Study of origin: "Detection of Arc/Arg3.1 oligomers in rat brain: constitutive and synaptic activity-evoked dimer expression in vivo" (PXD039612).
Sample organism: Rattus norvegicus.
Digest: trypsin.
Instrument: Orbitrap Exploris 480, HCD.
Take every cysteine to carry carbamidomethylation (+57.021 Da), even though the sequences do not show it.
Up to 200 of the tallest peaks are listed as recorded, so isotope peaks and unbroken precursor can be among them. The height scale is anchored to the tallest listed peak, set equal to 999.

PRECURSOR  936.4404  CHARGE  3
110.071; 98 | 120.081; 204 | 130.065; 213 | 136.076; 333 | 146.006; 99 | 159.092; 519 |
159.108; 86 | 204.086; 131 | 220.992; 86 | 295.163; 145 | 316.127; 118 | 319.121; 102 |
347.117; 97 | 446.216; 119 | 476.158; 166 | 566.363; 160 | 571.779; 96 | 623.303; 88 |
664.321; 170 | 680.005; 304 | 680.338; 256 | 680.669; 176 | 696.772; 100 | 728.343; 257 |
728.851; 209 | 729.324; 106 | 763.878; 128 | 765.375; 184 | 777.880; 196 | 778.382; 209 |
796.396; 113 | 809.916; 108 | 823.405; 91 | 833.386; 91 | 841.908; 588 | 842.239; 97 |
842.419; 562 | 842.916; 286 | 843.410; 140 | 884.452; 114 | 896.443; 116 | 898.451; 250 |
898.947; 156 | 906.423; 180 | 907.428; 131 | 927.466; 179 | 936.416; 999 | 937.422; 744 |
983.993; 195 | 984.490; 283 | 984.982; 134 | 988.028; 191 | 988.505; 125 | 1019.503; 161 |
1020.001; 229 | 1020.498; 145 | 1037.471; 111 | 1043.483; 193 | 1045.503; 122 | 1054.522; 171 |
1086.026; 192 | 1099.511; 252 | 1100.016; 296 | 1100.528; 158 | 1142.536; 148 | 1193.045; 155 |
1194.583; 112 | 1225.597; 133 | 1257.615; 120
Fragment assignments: 110.07 immonium H; 136.08 immonium Y; 159.09 immonium W; 295.16 y2; 316.13 WE internal; 319.12 CW-CO internal; 347.12 CW internal; 476.16 CWE internal; 571.78 b9++; 664.32 b11++; 728.34 b13++; 728.85 b13++ M+1; 777.88 b14++; 778.38 b14++ M+1; 833.39 b15-NH3++; 841.91 b15++; 842.42 b7-CH4SO; 898.45 b16++; 898.95 b16++ M+1; 906.42 b7; 907.43 b7 M+1; 983.99 b18++; 984.49 b18++ M+1; 1019.50 b19++; 1020.00 b19++ M+1; 1020.50 b19++ M+2; 1043.48 b8; 1099.51 b20++; 1100.02 b20++ M+1; 1142.54 b9
Match: M[Oxidation]RECISIHVGQAGVQIGNACWELY
Confidence: 99%
Other contenders: none in contention
Mods: oxidation on M1
Formula: C120H187N35O37S3
Calculated mass: 2806.2989 Da
Mass error: +0.2 ppm
Share of listed intensity explained: 48%
Backbone bonds with an ion: 12 of 23
Neutral mass: 2806.299 Da
Order not shown by the fragments: M1-I7, G10-Q11, A12-G13, G17-N18, W21-E22, L23-Y24